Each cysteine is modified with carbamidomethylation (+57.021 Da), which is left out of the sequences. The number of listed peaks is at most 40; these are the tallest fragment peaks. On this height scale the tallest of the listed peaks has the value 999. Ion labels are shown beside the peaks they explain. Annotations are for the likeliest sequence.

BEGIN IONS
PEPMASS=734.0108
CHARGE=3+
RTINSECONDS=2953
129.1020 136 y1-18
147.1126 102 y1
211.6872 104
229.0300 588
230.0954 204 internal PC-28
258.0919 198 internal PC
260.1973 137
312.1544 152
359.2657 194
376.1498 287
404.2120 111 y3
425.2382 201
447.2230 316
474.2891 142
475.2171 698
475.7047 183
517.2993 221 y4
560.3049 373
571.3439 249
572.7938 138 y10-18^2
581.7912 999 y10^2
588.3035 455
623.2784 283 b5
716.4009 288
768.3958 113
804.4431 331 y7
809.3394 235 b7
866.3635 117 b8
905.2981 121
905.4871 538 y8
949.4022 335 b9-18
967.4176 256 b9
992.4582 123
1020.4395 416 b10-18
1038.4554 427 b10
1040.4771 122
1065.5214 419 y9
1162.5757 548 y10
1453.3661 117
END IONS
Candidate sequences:
* LDEHQGEGTAPCTSSILQEK [confident, 99%]
Modified residues: only the fixed ones; Formula: C90H146N26O36S; Calculated monoisotopic mass: 2199.0114 Da; Bond coverage: 11 of 19; Neutral mass: 2199.011 Da; Residues the ladder does not order: L1-Q5, G6-E7, S14-I16, Q18-E19

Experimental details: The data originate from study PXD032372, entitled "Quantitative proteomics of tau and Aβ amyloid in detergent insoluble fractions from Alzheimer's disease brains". In terms of species, the sample is from Homo sapiens. Experimental condition: material: frontal cortex; clinical group: Alzheimer's disease. Proteins were cut into peptides with trypsin. Acquisition: HCD on Orbitrap Eclipse.